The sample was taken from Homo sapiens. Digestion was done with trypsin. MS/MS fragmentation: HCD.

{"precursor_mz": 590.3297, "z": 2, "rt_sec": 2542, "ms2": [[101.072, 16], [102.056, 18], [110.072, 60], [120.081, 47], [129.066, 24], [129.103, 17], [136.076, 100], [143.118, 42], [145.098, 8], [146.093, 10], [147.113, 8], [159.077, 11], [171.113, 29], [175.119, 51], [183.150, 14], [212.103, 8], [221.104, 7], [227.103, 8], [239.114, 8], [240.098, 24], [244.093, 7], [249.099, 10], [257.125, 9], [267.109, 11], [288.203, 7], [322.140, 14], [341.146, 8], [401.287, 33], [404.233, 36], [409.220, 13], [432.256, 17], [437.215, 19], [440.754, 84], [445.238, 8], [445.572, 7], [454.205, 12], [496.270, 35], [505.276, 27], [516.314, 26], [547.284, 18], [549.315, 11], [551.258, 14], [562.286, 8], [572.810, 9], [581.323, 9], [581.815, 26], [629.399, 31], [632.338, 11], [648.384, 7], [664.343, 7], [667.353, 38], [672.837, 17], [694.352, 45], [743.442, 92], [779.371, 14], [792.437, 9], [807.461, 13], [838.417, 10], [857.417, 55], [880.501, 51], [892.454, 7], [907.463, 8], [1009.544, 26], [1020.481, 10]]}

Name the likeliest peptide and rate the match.
GLEHNLDLLR, 99%

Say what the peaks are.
[(102.056, "Imm-E"), (110.072, "Imm-H"), (143.118, "a2"), (171.113, "b2"), (175.119, "y1"), (239.114, "internal EH-CO"), (249.099, "internal EH-H2O"), (267.109, "internal EH"), (288.203, "y2"), (401.287, "y3"), (409.220, "a4"), (437.215, "b4"), (440.754, "y7 2+"), (496.270, "y8-H2O 2+"), (505.276, "y8 2+"), (516.314, "y4"), (551.258, "b5"), (581.323, "p-H2O 2+"), (581.815, "p-NH3 2+"), (629.399, "y5"), (664.343, "b6"), (743.442, "y6"), (779.371, "b7"), (880.501, "y7"), (892.454, "b8"), (1009.544, "y8")]

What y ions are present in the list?
y1, y2, y3, y4, y5, y6, y7 and y8.